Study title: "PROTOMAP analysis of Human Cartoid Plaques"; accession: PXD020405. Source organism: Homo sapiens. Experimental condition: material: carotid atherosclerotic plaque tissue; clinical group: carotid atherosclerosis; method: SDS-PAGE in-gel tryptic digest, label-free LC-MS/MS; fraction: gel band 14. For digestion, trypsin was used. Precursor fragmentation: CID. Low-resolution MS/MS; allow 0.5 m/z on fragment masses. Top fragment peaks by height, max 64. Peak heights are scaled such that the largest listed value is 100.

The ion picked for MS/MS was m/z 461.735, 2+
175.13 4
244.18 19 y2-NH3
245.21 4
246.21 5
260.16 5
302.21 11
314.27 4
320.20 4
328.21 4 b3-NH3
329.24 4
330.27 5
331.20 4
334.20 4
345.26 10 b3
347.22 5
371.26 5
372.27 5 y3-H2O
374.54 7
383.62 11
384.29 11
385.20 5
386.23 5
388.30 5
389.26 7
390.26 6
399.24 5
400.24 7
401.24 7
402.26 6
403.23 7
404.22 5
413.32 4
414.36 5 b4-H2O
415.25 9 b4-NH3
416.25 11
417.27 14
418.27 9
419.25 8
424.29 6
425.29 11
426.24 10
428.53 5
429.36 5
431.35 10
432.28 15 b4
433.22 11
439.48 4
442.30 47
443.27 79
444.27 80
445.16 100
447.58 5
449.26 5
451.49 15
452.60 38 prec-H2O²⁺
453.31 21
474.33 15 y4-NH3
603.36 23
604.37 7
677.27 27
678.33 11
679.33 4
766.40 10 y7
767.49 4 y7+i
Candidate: RTSSTENK, probability 70%
Neutral mass: 921.455 Da